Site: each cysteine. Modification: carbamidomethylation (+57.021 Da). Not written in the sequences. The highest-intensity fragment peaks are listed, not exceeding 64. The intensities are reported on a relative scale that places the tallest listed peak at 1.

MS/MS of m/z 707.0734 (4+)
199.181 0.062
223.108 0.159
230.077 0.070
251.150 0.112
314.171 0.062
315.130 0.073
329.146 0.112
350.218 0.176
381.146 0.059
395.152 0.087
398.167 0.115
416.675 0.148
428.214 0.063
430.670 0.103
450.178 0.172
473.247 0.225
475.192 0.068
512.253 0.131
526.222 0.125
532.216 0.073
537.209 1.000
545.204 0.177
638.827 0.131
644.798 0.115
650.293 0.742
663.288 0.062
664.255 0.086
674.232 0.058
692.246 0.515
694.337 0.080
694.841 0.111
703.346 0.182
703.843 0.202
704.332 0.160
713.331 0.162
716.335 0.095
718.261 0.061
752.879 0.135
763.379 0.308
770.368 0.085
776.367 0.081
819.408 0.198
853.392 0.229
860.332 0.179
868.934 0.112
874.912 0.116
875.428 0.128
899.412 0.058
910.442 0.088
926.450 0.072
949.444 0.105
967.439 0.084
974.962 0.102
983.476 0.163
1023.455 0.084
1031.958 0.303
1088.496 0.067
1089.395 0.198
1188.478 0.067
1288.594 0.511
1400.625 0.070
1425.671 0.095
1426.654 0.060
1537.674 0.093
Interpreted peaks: 450.18 is y3 +CDR | 537.21 is y4 +S | 650.29 is y5 +I | 763.38 is y6 +I | 949.44 is y8 +GE | 1288.59 is y11 +PNQ | 644.80 is y11^2 | 1425.67 is y12 +H | 713.33 is y12^2 | 819.41 is y14^2 +VI | 868.93 is y15^2 +V | 926.45 is y16^2 +D | 983.48 is y17^2 +N | 475.19 is b4 | 532.22 is b5 +G | 692.25 is b6 +C | 395.15 is b7^2 +P | 860.33 is b8 +A | 430.67 is b8^2 | 1089.40 is b10 +ND | 545.20 is b10^2 | 1188.48 is b11 +V | 1400.63 is b13 +VI | 1537.67 is b14 +H | 967.44 is b18^2 | 1031.96 is b19^2 +E | 1088.50 is b20^2 +I | 704.33 is y12-H2O^2 | 974.96 is y17-NH3^2 | 674.23 is b6-H2O | 1023.46 is b19-NH3^2 | 223.11 is a2 | 664.26 is a6 | 230.08 is int ND | 251.15 is int IH | 314.17 is int DVV | 315.13 is int QGE | 329.15 is int NDV | 350.22 is int VIH | 398.17 is int PAND | 428.21 is int NDVV | 526.22 is int PNQGE
Top candidate: SYSHGCPANDVVIHPNQGEIISCDR
ID confidence: firm
Modifications: only the fixed ones
Molecular formula: C117H181N37O41S2
Precursor error: -0.4 ppm
Intensity explained: 74%
Bonds covered: 16 of 24
Protein match: Uncharacterized protein (BJF96_g2569, A0A2J8DL82)
Residues: 112-136
Organism: Verticillium dahliae
Stretches of unproven order: S1-H4, V12-I13, P15-Q17, C23-R25

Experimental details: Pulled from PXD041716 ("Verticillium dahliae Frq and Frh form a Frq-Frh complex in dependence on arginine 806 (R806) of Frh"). Sampled organism(s): Verticillium dahliae JR2. The study tests whether the clock proteins Frq and Frh of the plant pathogenic fungus Verticillium dahliae form a complex, and whether this depends on arginine 806 of Frh. GFP pull-downs from strains expressing Frh-GFP or Frh(R806H)-GFP were compared with a wild-type control carrying free GFP, in three biological replicates. The sample: strain: JR2; material: mycelium; medium: simulated xylem medium (liquid); time: 2 days. Protein digestion was performed with trypsin. Instrument = Q Exactive HF; fragmentation = HCD.